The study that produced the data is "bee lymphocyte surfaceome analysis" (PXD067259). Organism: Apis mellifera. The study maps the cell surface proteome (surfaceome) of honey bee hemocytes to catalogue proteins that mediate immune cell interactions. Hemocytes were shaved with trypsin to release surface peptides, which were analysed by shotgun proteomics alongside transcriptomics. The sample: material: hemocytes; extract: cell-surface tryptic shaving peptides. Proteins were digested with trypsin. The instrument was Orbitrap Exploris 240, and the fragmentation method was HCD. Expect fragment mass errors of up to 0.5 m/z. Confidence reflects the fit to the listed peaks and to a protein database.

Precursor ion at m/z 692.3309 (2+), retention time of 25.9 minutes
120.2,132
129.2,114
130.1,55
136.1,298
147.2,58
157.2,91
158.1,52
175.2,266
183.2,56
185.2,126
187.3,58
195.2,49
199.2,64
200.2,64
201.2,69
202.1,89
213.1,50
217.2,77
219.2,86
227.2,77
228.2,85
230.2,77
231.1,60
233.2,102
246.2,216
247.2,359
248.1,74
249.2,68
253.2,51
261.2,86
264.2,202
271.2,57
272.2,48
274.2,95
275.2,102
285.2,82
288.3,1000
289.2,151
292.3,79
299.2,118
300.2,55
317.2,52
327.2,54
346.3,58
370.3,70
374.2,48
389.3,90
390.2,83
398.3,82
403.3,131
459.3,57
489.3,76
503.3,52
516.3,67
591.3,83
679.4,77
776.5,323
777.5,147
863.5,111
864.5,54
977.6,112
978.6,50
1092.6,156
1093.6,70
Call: QYDNSPYLDIR [almost certain]
Elemental formula: C61H90N16O21
Calculated monoisotopic mass: 1382.6466 Da
Explained intensity: 53%
Protein's organism: Apis mellifera
Specificity: one end was not made by the enzyme
Residues the ladder does not order: Q1-Y2
Identified fragments:
136.1: imm(Y)
157.2: y1-H2O
175.2: y1
264.2: a2
271.2: y2-NH3
274.2: b2-H2O
275.2: b2-NH3
288.3: y2
292.3: b2
389.3: b3-H2O
403.3: y3
489.3: y8 2+
503.3: b4-H2O
516.3: y4
591.3: b5-NH3
679.4: y5
776.5: y6
777.5: y6 M+1
863.5: y7
864.5: y7 M+1
977.6: y8
978.6: y8 M+1
1092.6: y9
1093.6: y9 M+1